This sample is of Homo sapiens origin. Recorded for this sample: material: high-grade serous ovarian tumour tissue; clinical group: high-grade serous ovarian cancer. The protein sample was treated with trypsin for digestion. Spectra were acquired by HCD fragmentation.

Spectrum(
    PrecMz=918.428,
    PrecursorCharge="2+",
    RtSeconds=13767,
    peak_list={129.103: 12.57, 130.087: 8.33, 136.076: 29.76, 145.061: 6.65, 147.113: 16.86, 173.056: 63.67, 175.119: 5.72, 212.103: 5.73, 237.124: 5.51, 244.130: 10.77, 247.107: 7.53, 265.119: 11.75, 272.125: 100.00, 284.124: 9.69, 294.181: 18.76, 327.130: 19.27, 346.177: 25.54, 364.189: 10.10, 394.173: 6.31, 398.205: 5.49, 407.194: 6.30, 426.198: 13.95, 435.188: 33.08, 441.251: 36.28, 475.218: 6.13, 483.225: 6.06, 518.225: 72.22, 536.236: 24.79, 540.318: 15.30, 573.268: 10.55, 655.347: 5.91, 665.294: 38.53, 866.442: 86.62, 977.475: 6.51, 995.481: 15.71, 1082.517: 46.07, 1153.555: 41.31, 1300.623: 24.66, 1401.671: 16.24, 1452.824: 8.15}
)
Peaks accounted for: y1 at 147.113, y2 at 294.181, y3 at 441.251, y4 at 540.318, y5 at 655.347, y7 at 866.442, y8 at 995.481, y9 at 1082.517, y10 at 1153.555, y11 at 1300.623, y12 at 1401.671, b1 at 173.056, b2 at 272.125, b3 at 435.188, b4 at 536.236, y1-H2O at 129.103, y1-NH3 at 130.087, y8-H2O at 977.475, b4-H2O at 518.225, b5-H2O at 665.294, a1 at 145.061, a2 at 244.130, a3 at 407.194, internal PN at 212.103, internal YT-CO at 237.124, internal YT-H2O at 247.107, internal YT at 265.119, internal PND at 327.130, internal VYT-H2O at 346.177, internal VYT at 364.189, internal PNDV at 426.198, internal YTFA at 483.225, internal PNDVF at 573.268, imm(Y) at 136.076
Match: (carb)-EVYTFASEPNDVFFK
Match confidence: 0.99
Modifications: carbamylation on the N-terminus; Chemical formula: C86H118N18O27; Theoretical neutral mass: 1834.8414 Da; Bonds covered: 13 of 14; Source protein: Collagen alpha-3(VI) chain (COL6A3, P12111); Position in protein: 2782-2796; Protein's organism: Homo sapiens; Order taken from the database: P9-N10